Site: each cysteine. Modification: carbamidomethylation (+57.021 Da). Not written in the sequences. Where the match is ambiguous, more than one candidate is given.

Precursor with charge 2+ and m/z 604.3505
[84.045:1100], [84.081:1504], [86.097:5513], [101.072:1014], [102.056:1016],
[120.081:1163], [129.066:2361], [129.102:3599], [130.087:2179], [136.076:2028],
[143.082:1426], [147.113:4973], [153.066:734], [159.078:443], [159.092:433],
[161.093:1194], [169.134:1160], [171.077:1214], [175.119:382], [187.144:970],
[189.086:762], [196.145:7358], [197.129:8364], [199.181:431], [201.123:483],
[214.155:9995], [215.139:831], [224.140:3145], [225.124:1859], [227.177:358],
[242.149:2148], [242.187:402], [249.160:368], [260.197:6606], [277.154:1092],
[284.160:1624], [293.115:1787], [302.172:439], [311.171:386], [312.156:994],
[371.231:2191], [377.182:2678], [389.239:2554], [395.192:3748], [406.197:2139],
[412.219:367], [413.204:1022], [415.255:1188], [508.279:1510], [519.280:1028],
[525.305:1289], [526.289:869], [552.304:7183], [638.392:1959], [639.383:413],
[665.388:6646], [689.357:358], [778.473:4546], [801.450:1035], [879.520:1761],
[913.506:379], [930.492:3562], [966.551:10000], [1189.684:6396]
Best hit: QISTLLYELK 0.99
PTMs: none
Mass error: +0.4 ppm
Intensity explained: 79%
Cleavages seen: 8 of 9
Neutral mass: 1206.686 Da
Residues the ladder does not order: Q1-I2
Assigned peaks: 966.551 = y8+, 214.155 = a2+, 197.129 = TL-H2O internal, 552.304 = y4+, 665.388 = y5+, 260.197 = y2+, 86.097 = imm L/I, 147.113 = y1+, 778.473 = y6+, 129.102 = y1-H2O+, 930.492 = b8-H2O+, 224.140 = b2-H2O+, 389.239 = y3+, 371.231 = y3-H2O+, 130.087 = y1-NH3+, 242.149 = b2+, 406.197 = LYE internal, 136.076 = imm Y, 638.392 = b6-H2O+, 225.124 = b2-NH3+, 293.115 = YE internal, 879.520 = y7+, 284.160 = IST-H2O internal, 84.081 = imm K-NH3, 525.305 = b5-H2O+, 171.077 = ST-H2O internal, 161.093 = ST-CO internal, 415.255 = ISTL internal, 84.045 = imm E-H2O, 277.154 = LY internal, 801.450 = b7-H2O+, 519.280 = LLYE internal, 413.204 = b4-NH3+, 102.056 = imm E, 101.072 = a1+, 312.156 = b3-NH3+, 187.144 = TL-CO internal, 526.289 = b5-NH3+, 215.139 = TL internal, 189.086 = ST internal, 201.123 = IS internal, 302.172 = IST internal, 199.181 = LL-CO internal, 242.187 = y2-H2O+, 311.171 = b3-H2O+, 249.160 = LY-CO internal, 412.219 = b4-H2O+, 227.177 = LL internal

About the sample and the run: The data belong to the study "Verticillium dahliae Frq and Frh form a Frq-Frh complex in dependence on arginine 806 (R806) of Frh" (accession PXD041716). The material is from Verticillium dahliae JR2. Recorded for this sample: strain: JR2; material: mycelium; medium: simulated xylem medium; time: 2 days; extract: GFP pull-down eluate. The proteins had been digested by trypsin. Run on Q Exactive HF. Fragments with a clear isotope pattern were recalculated as singly charged ions.